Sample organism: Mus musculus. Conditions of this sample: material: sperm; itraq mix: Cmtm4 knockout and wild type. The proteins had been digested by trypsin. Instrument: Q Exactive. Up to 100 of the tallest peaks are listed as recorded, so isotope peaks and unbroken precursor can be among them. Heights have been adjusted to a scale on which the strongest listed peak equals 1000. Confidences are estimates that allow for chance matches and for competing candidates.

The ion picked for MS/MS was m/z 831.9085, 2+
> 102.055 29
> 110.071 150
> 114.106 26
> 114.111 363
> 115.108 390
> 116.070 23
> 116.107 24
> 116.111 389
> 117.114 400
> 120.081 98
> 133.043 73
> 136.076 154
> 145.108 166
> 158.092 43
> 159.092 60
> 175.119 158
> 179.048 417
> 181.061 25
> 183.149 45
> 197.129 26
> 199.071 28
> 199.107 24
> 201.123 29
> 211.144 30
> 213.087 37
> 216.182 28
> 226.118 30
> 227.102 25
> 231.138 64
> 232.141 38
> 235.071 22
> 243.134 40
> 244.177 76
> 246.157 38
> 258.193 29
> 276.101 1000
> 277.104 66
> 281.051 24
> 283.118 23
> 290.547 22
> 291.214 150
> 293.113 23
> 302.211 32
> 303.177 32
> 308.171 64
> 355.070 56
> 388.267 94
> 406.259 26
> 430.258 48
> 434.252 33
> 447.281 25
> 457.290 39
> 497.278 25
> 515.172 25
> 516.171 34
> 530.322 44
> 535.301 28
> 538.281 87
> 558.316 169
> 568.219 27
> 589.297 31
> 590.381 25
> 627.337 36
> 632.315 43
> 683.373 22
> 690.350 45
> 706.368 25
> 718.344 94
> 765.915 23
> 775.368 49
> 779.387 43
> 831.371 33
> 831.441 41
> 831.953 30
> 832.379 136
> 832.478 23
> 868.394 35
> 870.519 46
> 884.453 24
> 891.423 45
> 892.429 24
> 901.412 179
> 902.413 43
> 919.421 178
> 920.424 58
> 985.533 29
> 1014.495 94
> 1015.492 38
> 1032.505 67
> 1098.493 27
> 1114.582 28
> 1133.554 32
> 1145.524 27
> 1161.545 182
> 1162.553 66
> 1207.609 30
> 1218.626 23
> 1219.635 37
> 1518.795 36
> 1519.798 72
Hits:
1. (itraq4)-VWQC(cam)GGSLEIIPC(cam) (prob. 99%)
Modifications: an iTRAQ 4-plex tag on the N-terminus, carbamidomethylation on C4 and carbamidomethylation on C13
Elemental formula: C70[13C]3H115N18[15N]O21S2
Intensity explained: 65%
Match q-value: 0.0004
Protein's organism: Mus musculus
Observed mass: 1661.802 Da
Peptide ends: one end was not made by the enzyme
Order not shown by the fragments: G6-S7
Labelled peaks:
  179.048 y1
  276.101 y2
  244.177 b1
  430.258 b2
  558.316 b3
  718.344 b4
  775.368 b5
  919.421 b7
  1032.505 b8
  1161.545 b9
  901.412 b7-H2O
  1014.495 b8-H2O
  216.182 a1
  530.322 a3
  690.350 a4
  891.423 a7
  1133.554 a9
  183.149 int IP-CO
  201.123 int SL
  211.144 int IP
  243.134 int LE
  102.055 imm. E
  133.043 imm. C(cam)
  159.092 imm. W
  145.108 whole tag
  114.106 tag reporter
  114.111 tag reporter
  115.108 tag reporter
  116.107 tag reporter
  116.111 tag reporter
  117.114 tag reporter
  277.104 y2 isotope
  892.429 a7 isotope
  902.413 b7-H2O isotope
  920.424 b7 isotope
  1015.492 b8-H2O isotope
  1162.553 b9 isotope